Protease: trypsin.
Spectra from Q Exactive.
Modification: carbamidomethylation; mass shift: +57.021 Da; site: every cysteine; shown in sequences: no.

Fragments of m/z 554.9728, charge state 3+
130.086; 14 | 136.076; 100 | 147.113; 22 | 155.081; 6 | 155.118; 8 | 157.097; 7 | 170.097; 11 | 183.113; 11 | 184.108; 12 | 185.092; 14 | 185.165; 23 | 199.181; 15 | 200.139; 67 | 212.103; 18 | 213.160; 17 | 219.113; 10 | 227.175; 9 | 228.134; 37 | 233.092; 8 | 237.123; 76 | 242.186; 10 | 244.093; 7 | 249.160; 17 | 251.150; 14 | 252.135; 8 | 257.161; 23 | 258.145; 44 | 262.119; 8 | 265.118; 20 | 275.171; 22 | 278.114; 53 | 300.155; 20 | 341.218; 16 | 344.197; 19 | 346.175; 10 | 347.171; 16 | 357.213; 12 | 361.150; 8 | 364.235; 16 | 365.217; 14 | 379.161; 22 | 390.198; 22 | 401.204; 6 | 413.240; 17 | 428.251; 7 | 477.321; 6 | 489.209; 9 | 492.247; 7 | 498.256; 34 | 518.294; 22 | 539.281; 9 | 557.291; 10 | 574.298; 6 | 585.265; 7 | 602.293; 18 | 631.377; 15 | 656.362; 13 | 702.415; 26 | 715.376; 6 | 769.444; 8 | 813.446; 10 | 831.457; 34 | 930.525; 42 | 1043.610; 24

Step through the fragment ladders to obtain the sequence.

The precursor, m/z 554.9728 with charge state 3+, has neutral mass 1661.897 Da.

We read the y series from the C-terminus, starting from water plus a proton (19.018):
y1 147.113: +128.095 = K
y2 275.171: +128.058 = Q
y3 390.198: +115.027 = D
y4 518.294: +128.096 = K
y5 631.377: +113.083 = L/I
y6 702.415: +71.038 = A
y7 831.457: +129.042 = E
y8 930.525: +99.068 = V
y9 1043.610: +113.085 = L/I
Step from the last y ion to MH+: 619.29 = a gap, left open

Together the steps give [619.29 Da]LVEALKDQK, with each open stretch written as its mass. Mass does not tell L from I, so L stands for either.

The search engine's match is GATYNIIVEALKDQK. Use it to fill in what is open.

- GATYNI: calculated 619.297, observed 619.29
Its calculated mass is 1661.899 Da, and the precursor gives 1661.897.

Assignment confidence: high, 99%
Identified fragments:
mz,ion
130.086,y1-NH3
136.076,imm Y
147.113,y1
212.103,b3-H2O
257.161,y2-H2O
258.145,y2-NH3
275.171,y2
300.155,internal-VEA
341.218,internal-NII
357.213,internal-LKD
361.150,internal-TYN-H2O
379.161,internal-TYN
390.198,y3
413.240,internal-IVEA
428.251,internal-ALKD
489.209,b5-H2O
492.247,internal-TYNI
518.294,y4
602.293,b6-H2O
631.377,y5
702.415,y6
715.376,b7-H2O
813.446,y7-H2O
831.457,y7
930.525,y8
1043.610,y9